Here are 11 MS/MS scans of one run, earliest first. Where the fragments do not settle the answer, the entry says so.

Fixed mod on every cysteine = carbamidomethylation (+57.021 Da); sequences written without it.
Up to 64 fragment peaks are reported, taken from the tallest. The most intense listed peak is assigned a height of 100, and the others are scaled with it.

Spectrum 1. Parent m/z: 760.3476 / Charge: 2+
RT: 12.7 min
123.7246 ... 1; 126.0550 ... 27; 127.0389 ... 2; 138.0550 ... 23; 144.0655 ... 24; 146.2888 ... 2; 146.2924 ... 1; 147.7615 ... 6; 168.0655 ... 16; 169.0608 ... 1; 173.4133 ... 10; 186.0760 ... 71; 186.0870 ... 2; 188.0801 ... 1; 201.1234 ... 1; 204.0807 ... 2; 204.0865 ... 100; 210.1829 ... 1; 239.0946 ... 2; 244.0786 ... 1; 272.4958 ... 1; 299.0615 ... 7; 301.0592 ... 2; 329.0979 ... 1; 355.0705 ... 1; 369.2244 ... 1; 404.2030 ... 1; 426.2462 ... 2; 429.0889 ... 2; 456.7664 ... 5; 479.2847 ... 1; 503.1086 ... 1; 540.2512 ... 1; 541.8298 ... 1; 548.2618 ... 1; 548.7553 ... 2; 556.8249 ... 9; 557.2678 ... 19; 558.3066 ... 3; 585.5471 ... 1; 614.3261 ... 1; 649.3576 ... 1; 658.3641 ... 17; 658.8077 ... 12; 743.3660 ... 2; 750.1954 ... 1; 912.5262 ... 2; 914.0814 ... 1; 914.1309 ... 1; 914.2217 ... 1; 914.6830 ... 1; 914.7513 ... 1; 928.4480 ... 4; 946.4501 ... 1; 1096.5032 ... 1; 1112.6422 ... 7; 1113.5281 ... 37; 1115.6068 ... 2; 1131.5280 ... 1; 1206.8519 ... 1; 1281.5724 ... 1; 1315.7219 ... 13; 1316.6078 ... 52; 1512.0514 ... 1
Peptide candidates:
  GQGQETSGPPR and O-linked sugar of composition HexNAc2 (+406.159 Da), position not fixed by the fragments, 90%
Marked peaks: ox HexNAc (204.09), ox HexNAc-H2O (186.08), Y1 (1316.61), Y0 (1113.53), ox HexNAc fragment (144.07), ox HexNAc fragment (138.06), Y0^2+ (557.27), ox HexNAc-2H2O (168.07), Y1^2+ (658.81), y9 (928.45), b2 (186.09), y4 (426.25), y7 (743.37), b2-17 (169.06), y6 (614.33), y3 (369.22)

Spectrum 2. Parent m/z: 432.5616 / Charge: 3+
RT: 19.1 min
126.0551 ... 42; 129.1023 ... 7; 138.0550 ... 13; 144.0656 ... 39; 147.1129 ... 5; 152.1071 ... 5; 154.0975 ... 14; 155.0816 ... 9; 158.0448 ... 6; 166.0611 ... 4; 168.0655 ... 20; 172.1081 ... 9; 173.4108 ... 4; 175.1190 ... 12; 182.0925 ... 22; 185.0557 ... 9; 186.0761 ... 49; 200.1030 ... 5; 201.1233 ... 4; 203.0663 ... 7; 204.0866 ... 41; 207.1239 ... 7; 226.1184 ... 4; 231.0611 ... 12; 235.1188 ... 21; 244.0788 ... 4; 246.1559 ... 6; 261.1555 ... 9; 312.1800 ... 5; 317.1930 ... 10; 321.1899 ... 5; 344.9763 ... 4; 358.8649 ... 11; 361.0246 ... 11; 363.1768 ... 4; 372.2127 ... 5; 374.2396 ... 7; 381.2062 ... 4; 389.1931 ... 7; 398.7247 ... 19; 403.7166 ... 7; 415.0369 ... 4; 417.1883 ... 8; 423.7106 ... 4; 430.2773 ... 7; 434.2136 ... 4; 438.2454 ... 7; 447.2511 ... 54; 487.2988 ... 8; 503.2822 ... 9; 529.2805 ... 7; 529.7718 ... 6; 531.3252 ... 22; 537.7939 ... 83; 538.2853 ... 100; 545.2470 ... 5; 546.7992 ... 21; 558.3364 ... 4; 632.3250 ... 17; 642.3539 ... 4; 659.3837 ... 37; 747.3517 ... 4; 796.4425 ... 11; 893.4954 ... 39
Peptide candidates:
  QAPHQT(O-HexNAc1)LAAR, 90%
Marked peaks: y8^2+ (447.25), ox HexNAc-H2O (186.08), ox HexNAc (204.09), ox HexNAc fragment (144.07), y8 (893.50), y6 (659.38), b2-18 (182.09), y5 (531.33), Y0^2+ (546.80), internal PH (235.12), ox HexNAc-2H2O (168.07), y7^2+ (398.72), ox HexNAc fragment (138.06), y1 (175.12), y7 (796.44), y3 (317.19), a2 (172.11), b4-17 (417.19), internal PH-28 (207.12), y8-18^2+ (438.25), y4 (430.28), y2 (246.16), b2 (200.10), b5-17 (545.25), y6-18^2+ (321.19), y6-17 (642.35), internal PHQ (363.18), b4 (434.21)

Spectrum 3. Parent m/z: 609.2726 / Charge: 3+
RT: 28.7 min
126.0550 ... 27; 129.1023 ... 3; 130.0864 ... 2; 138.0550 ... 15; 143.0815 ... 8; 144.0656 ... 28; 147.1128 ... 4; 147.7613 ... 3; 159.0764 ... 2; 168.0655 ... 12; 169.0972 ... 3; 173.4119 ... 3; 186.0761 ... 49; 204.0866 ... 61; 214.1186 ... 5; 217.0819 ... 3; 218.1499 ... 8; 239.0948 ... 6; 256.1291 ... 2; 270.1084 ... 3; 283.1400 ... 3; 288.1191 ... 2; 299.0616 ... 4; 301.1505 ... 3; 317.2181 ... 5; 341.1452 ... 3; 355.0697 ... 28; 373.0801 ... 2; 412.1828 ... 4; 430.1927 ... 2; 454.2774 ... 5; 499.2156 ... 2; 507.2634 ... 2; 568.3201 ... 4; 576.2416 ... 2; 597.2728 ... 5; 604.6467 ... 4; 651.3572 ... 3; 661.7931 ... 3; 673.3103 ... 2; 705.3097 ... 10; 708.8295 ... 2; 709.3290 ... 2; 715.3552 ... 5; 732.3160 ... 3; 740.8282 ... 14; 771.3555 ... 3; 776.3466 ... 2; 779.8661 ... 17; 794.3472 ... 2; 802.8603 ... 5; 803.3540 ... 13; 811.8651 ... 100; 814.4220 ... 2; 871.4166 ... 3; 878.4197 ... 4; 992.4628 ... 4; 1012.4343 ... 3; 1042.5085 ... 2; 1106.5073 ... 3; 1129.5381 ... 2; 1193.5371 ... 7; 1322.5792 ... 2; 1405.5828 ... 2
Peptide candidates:
  AAASESNNYM(ox)NHVAK + O-linked sugar of composition HexNAc1 (+203.079 Da) (site open), 90%
Marked peaks: Y0^2+ (811.87), ox HexNAc (204.09), ox HexNAc-H2O (186.08), ox HexNAc fragment (144.07), ox HexNAc fragment (138.06), y13^2+ (740.83), ox HexNAc-2H2O (168.07), y12^2+ (705.31), b2 (143.08), y2 (218.15), y10 (1193.54), b3 (214.12), y10^2+ (597.27), y3 (317.22), y4 (454.28), y6 (715.36), y5 (568.32), y7 (878.42), y1 (147.11), y8 (992.46), b5-18 (412.18), y9 (1106.51), b4 (301.15), y1-18 (129.10), y13-17^2+ (732.32), y11^2+ (661.79), internal ASE-18 (270.11), b4-18 (283.14), internal SE (217.08), y6-64 (651.36), y7-64 (814.42), b13 (1405.58), y10-64 (1129.54), internal AS (159.08), y12-64^2+ (673.31), y13-64^2+ isotope (709.33), internal ASE (288.12), y13-64^2+ (708.83), y14^2+ (776.35), y11 (1322.58), b5 (430.19), b6-18 (499.22), y1-17 (130.09), y9-64 (1042.51)

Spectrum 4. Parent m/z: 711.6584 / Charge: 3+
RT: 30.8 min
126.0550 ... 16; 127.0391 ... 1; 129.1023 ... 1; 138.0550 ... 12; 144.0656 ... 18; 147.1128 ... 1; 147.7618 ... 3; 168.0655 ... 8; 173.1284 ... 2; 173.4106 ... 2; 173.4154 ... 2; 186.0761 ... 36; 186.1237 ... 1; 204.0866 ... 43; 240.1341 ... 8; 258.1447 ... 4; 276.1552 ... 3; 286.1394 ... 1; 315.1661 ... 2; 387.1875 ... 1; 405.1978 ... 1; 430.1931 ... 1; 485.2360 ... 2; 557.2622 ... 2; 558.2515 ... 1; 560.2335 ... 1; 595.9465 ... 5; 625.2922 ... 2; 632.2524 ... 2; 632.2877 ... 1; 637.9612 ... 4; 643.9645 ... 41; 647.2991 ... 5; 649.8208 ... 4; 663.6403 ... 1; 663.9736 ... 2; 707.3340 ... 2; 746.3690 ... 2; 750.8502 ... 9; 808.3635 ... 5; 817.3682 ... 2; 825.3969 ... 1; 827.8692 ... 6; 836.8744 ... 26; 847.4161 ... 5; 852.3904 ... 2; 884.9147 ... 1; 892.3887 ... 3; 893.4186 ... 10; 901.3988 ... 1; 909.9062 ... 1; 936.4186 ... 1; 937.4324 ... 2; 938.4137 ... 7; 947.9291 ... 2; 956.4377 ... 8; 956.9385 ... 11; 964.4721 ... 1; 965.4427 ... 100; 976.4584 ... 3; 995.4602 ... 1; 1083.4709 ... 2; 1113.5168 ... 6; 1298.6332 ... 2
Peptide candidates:
  GSLGDSDGKHETVNQEEK, carrying O-linked sugar of composition HexNAc1 (+203.079 Da) at an undetermined site, 90%
Marked peaks: Y0^2+ (965.44), ox HexNAc (204.09), Y0^3+ (643.96), ox HexNAc-H2O (186.08), y15^2+ (836.87), ox HexNAc fragment (144.07), ox HexNAc fragment (138.06), y16^2+ (893.42), y13^2+ (750.85), ox HexNAc-2H2O (168.07), b3-18 (240.13), y9 (1113.52), b16^2+ (827.87), y14^2+ (808.36), y7 (847.42), y5 (647.30), y16^3+ (595.95), b3 (258.14), y11^2+ (649.82), y2 (276.16), b17^2+ (892.39), y8 (976.46), y11 (1298.63), y9^2+ (557.26), y6 (746.37), b7 (632.25), b4 (315.17), y12^2+ (707.33), b9 (817.37), b11 (1083.47), y1-18 (129.10), y1 (147.11), y15^3+ (558.25), internal LGD (286.14), y3-18 (387.19), b5 (430.19), y3 (405.20), internal GK (186.12), b10-18 (936.42)

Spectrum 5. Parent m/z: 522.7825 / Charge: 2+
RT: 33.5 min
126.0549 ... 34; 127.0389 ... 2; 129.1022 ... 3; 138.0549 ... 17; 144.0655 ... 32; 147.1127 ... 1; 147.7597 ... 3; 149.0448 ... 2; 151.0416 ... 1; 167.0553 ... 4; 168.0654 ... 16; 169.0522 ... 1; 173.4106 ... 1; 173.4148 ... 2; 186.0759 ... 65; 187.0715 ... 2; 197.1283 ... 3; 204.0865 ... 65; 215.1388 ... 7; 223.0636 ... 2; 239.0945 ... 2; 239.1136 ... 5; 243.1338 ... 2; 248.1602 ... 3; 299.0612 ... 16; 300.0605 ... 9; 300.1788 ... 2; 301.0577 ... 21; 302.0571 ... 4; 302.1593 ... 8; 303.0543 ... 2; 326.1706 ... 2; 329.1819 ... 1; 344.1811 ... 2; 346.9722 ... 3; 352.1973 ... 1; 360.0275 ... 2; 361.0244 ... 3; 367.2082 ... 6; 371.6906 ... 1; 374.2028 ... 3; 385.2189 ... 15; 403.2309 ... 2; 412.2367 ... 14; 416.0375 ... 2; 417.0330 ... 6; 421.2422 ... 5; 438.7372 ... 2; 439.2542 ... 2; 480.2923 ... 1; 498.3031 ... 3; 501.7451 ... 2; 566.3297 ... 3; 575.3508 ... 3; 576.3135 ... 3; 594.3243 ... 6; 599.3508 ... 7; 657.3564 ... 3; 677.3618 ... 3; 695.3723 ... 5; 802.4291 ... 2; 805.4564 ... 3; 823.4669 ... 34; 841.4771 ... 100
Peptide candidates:
  EITIHTK plus O-linked sugar of composition HexNAc1 (+203.079 Da), site not determined, 90%
Marked peaks: Y0 (841.48), ox HexNAc (204.09), ox HexNAc-H2O (186.08), ox HexNAc fragment (144.07), ox HexNAc fragment (138.05), ox HexNAc-2H2O (168.07), y3 (385.22), a2 (215.14), y5 (599.35), y3-18 (367.21), b5 (594.32), Y0^2+ (421.24), b6 (695.37), internal HT (239.11), b5-18 (576.31), y4 (498.30), b6-18 (677.36), a5 (566.33), y2 (248.16), y1-18 (129.10), b3-18 (326.17), b2 (243.13), b4-18 (439.25), y5^2+ (300.18), b3 (344.18), y1 (147.11), internal TIH (352.20), y4-18 (480.29)

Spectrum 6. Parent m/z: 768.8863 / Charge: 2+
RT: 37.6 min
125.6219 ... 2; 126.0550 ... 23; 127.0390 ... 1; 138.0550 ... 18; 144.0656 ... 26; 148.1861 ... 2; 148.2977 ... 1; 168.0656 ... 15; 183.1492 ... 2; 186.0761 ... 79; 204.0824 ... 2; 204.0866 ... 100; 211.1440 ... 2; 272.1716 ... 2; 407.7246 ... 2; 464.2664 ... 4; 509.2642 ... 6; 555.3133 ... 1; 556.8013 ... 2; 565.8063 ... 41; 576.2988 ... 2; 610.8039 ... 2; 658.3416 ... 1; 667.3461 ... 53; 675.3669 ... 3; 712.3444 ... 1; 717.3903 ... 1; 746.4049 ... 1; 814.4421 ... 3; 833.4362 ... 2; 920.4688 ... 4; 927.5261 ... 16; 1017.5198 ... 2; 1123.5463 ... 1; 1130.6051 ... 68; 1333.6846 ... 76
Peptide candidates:
  LPSSAVTPR plus O-linked sugar of composition HexNAc3 (+609.238 Da), site not determined, 90%
Marked peaks: ox HexNAc (204.09), ox HexNAc-H2O (186.08), Y1 (1130.61), Y1^2+ (565.81), ox HexNAc fragment (144.07), ox HexNAc fragment (138.06), Y0 (927.53), ox HexNAc-2H2O (168.07), Y0^2+ (464.27), y8 (814.44), b2 (211.14), a2 (183.15), y2 (272.17), y8^2+ (407.72), b6 (555.31), y7 (717.39)

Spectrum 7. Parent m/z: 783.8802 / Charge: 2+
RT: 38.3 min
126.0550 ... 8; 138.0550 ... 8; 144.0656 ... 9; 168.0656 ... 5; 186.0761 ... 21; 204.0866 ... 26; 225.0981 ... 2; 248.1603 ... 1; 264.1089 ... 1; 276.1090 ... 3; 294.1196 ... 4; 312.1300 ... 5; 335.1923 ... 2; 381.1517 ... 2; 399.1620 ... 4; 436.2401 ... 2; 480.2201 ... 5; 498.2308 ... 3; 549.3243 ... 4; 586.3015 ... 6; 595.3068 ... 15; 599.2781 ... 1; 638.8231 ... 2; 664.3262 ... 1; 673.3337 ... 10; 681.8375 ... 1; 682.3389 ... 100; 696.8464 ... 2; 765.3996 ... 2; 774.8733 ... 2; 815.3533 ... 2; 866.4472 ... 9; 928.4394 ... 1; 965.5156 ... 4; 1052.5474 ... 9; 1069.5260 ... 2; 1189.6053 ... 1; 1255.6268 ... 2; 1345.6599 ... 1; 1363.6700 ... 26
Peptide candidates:
  SSHSVTTDLTSTK with O-linked sugar of composition HexNAc1 (+203.079 Da) (unlocalised), 90%
Marked peaks: Y0^2+ (682.34), Y0 (1363.67), ox HexNAc (204.09), ox HexNAc-H2O (186.08), y11^2+ (595.31), ox HexNAc fragment (144.07), y10 (1052.55), y8 (866.45), ox HexNAc fragment (138.06), y11-18^2+ (586.30), b3 (312.13), b5-18 (480.22), ox HexNAc-2H2O (168.07), y9 (965.52), b4 (399.16), y5 (549.32), b3-18 (294.12), b5 (498.23), y3 (335.19), b4-18 (381.15), internal SH (225.10), b8 (815.35), y7 (765.40), y4 (436.24), y12^2+ (638.82), y2 (248.16), b9 (928.44), y11 (1189.61), b6 (599.28)

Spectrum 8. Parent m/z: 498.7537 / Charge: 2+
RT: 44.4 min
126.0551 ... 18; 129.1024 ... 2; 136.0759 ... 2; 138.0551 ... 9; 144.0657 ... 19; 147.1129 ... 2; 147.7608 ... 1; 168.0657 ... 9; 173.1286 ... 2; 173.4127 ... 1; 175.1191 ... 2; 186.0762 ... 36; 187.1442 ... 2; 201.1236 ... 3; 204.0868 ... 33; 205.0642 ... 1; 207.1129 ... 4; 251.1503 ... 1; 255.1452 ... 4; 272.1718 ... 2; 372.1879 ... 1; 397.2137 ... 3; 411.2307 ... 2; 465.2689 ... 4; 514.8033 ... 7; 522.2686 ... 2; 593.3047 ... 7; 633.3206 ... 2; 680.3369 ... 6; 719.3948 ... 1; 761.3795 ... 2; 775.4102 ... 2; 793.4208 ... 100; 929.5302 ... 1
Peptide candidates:
  ISASYPR + O-linked sugar of composition HexNAc1 (+203.079 Da) (site open), 90%
Marked peaks: Y0 (793.42), ox HexNAc-H2O (186.08), ox HexNAc (204.09), ox HexNAc fragment (144.07), ox HexNAc-2H2O (168.07), ox HexNAc fragment (138.06), y5 (593.30), y6 (680.34), y2-17 (255.15), Y0^2+ (397.21), b2 (201.12), y4 (522.27), y2 (272.17), a2 (173.13), y1 (175.12), Y immonium (136.08)

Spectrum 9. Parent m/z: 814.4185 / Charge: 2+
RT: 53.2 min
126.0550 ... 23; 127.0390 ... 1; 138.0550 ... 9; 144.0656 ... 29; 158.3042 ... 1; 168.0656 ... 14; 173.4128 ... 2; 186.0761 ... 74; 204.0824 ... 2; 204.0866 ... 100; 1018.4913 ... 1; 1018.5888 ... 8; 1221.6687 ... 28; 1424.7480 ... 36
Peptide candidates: no peptide assigned

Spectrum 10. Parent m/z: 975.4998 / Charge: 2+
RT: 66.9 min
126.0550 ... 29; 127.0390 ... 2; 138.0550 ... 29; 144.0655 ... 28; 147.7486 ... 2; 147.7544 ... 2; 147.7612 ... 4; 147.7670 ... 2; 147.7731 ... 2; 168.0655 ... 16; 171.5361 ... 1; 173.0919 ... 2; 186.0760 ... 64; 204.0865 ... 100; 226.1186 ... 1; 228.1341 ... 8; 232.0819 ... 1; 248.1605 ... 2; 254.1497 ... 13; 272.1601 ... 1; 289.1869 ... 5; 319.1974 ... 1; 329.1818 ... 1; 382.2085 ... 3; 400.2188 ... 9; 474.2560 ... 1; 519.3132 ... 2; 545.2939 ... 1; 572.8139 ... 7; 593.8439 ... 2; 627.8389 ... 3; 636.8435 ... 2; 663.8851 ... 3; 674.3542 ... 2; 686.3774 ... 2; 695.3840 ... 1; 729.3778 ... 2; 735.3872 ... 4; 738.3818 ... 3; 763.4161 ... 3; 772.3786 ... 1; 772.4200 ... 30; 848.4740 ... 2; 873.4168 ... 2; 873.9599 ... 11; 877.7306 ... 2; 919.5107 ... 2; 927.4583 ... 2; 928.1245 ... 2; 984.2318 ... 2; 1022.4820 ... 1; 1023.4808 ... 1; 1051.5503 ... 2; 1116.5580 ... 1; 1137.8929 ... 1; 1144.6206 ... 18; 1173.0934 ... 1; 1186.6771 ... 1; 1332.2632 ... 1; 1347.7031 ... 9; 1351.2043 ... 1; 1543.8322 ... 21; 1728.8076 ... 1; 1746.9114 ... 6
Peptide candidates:
  ATVQPQAITDSLATK with O-linked sugar of composition HexNAc2 (+406.159 Da) (unlocalised), 90%
Marked peaks: ox HexNAc (204.09), ox HexNAc-H2O (186.08), Y0^2+ (772.42), ox HexNAc fragment (138.06), ox HexNAc fragment (144.07), Y0 (1543.83), y11 (1144.62), ox HexNAc-2H2O (168.07), b3-18 (254.15), Y1^2+ (873.96), b4 (400.22), internal VQ (228.13), y11^2+ (572.81), Y1 (1746.91), y7 (735.39), b4-18 (382.21), y12-18^2+ (627.84), y9 (919.51), b2 (173.09), y2 (248.16), y8 (848.47), y5 (519.31), y13^2+ (686.38), y12^2+ (636.84), internal QP (226.12), internal TVQ (329.18), b3 (272.16), y3 (319.20)

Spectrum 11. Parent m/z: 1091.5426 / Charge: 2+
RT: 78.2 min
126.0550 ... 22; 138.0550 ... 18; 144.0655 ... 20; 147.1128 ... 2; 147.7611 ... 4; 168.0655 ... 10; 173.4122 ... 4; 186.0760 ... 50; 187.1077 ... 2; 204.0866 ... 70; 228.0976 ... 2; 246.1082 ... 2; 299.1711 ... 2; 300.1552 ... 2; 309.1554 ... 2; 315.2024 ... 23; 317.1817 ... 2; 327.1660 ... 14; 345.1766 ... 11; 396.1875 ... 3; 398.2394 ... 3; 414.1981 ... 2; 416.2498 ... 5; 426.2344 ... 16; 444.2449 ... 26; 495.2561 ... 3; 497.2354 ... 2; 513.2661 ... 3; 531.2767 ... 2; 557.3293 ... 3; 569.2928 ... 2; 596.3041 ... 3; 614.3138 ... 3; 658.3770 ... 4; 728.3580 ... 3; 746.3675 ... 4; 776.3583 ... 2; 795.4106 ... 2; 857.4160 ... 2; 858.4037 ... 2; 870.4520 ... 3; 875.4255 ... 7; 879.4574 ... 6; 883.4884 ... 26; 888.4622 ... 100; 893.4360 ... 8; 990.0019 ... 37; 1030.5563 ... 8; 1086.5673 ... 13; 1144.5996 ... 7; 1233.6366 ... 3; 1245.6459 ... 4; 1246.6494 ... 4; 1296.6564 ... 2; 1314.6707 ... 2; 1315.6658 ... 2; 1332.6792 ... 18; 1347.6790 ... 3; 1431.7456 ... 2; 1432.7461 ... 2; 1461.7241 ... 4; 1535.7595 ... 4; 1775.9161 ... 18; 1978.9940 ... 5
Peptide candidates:
  VSGTVSTNFPQTIEPAK and O-linked sugar of composition HexNAc2 (+406.159 Da), position not fixed by the fragments, 90%
Marked peaks: Y0^2+ (888.46), ox HexNAc (204.09), ox HexNAc-H2O (186.08), Y1^2+ (990.00), b5 (444.24), y8 (883.49), y3 (315.20), ox HexNAc fragment (144.07), ox HexNAc fragment (138.06), b13 (1332.68), Y0 (1775.92), b5-18 (426.23), b4-18 (327.17), b4 (345.18), ox HexNAc-2H2O (168.07), b9 (893.44), y9 (1030.56), y10 (1144.60), b9-18 (875.43), a5 (416.25), Y1 (1978.99), y11 isotope (1246.65), y11 (1245.65), b8 (746.37), b14 (1461.72), y6 (658.38), b8-18 (728.36), y5 (557.33), b7-18 (614.31), b6-18 (513.27), b2 (187.11), y13 isotope (1432.75), internal PQTIE (569.29), y1 (147.11), y15^2+ (795.41), internal SGT-18 (228.10), b13-18 isotope (1315.67), internal SGT (246.11), b13-18 (1314.67), b6 (531.28), y13 (1431.75), a4 (317.18)

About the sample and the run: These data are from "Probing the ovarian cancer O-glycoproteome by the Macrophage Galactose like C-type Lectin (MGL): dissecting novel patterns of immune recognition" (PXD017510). Sample organism: Homo sapiens. Conditions of this sample: strain: SKOV-3; material: total cell lysate; genotype: COSMC knockout (SimpleCell); medium: McCoy's 5a with 10% fetal calf serum; health: ovarian cancer; extract: VVA lectin weak affinity chromatography Tn-glycopeptide enrichment. The digesting enzyme was trypsin. Instrument = Orbitrap Fusion; fragmentation = HCD.